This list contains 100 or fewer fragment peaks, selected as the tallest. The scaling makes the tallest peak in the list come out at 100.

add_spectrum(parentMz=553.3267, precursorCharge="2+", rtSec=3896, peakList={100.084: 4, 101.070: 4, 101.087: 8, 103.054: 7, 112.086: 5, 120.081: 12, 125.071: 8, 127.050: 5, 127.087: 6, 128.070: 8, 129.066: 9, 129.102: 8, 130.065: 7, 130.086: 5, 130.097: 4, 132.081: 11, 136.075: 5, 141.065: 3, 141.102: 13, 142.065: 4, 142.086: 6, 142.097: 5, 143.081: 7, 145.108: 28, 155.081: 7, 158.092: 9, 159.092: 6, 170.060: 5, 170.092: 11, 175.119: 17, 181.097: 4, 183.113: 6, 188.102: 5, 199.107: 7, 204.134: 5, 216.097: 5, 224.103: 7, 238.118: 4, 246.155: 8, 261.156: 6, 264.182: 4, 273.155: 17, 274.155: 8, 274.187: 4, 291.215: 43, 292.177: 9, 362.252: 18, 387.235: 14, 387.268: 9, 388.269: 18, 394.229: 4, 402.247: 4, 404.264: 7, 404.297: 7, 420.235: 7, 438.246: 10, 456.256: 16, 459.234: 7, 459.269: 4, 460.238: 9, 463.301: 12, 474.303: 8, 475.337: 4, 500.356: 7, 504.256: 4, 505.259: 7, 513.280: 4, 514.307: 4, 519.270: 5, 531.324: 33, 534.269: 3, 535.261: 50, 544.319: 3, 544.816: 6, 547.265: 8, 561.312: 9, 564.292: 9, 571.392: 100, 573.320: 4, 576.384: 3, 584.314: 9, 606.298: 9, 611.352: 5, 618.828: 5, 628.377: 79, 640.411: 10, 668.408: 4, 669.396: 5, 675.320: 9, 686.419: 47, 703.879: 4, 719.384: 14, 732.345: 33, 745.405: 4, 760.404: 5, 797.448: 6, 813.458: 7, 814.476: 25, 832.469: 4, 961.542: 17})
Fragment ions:
mz,ion
571.392,y5
535.261,b3
686.419,y6
145.108,tag ion
814.476,y7
175.119,y1
719.384,b5
120.081,imm(F)
387.268,y3
292.177,b1
158.092,y1-NH3
606.298,b4
500.356,y4
420.235,b2
544.816,precursor-NH3²⁺
797.448,y7-NH3
669.396,y6-NH3
112.086,imm(R-NH3)
101.070,imm(Q)
274.187,y2
832.469,b6
264.182,a1
544.319,precursor-H2O²⁺
Putative peptide: (+144.10)-FQN(+0.98)ALLVR, low, 50%; or (+144.10)-FQN(+0.98)ALIVR, low, 50%
The I/L forms fit the peaks equally well.

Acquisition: This sample is of Homo sapiens origin. Conditions of this sample: material: brain vessel tissue; groups in itraq mix: control and three intracranial aneurysm subgroups (pooled). enzyme=trypsin. Peptides were fragmented with HCD and the spectra were recorded on LTQ Orbitrap.